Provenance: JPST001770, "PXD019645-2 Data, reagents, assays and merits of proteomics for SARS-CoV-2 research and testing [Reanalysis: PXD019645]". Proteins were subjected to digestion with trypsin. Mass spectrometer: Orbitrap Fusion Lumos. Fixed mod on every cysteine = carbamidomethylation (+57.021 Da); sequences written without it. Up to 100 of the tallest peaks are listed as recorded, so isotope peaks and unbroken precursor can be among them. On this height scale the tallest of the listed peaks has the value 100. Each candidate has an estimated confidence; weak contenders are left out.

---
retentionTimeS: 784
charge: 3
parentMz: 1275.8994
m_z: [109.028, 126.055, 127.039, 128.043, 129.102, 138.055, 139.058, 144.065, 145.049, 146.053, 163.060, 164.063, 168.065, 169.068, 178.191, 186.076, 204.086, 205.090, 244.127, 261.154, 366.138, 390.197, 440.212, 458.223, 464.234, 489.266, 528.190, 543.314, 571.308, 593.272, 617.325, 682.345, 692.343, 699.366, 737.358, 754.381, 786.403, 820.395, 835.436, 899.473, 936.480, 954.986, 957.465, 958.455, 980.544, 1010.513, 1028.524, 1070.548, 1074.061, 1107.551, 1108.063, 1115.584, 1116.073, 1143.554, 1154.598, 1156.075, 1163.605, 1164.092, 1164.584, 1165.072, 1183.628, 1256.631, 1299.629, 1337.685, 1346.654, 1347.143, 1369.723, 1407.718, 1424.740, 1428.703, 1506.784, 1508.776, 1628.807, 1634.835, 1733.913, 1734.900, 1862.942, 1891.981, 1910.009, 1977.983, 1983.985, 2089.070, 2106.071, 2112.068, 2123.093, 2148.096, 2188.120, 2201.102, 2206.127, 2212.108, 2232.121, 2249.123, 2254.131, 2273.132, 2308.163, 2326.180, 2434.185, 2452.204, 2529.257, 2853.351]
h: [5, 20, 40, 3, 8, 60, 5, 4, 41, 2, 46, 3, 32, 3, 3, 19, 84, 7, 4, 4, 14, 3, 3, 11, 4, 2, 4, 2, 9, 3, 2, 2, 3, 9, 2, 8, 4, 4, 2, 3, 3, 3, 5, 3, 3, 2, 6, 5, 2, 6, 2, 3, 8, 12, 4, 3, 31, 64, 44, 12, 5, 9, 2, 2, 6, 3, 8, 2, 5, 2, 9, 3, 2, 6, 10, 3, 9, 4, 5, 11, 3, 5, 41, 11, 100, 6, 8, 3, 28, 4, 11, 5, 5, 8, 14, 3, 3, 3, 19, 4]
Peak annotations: {"261.154": "y2", "390.197": "y3", "489.266": "y4", "617.325": "y5", "754.381": "y6", "980.544": "y8", "1337.685": "y11", "1424.740": "y12", "954.986": "y16++", "458.223": "b4", "571.308": "b5", "699.366": "b6", "786.403": "b7", "899.473": "b8", "1028.524": "b9", "1143.554": "b10", "1256.631": "b11", "1369.723": "b12", "1506.784": "b13", "1634.835": "b14", "1733.913": "b15", "1862.942": "b16", "129.102": "y1-H2O", "244.127": "y2-NH3", "737.358": "y6-NH3", "1407.718": "y12-NH3", "1891.981": "y16-NH3", "440.212": "b4-H2O", "682.345": "b6-NH3", "1010.513": "b9-H2O", "543.314": "a5", "138.055": "HexNAc fragment oxonium", "144.065": "HexNAc fragment oxonium", "168.065": "HexNAc-2H2O oxonium", "186.076": "HexNAc-H2O oxonium", "204.086": "HexNAc oxonium", "366.138": "HexHexNAc oxonium", "528.190": "Hex2HexNAc oxonium", "1163.605": "Y1++", "2123.093": "Y0", "2326.180": "Y1", "2529.257": "Y2", "2853.351": "Y4", "139.058": "HexNAc fragment oxonium isotope", "169.068": "HexNAc-2H2O oxonium isotope", "205.090": "HexNAc oxonium isotope"}
Putative peptide: VDKDLQSLEDILHQVEN[Glycan:HexNAc2Hex8]K
P(correct): 90%
Elemental formula: C155H257N27O83 | Calculated mass: 3824.6720 Da | Precursor error: +1.2 ppm | Explained intensity: 51% | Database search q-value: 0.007 | Neutral mass: 3824.676 Da | Residues the ladder does not order: V1-D2, K3-D4, N17-K18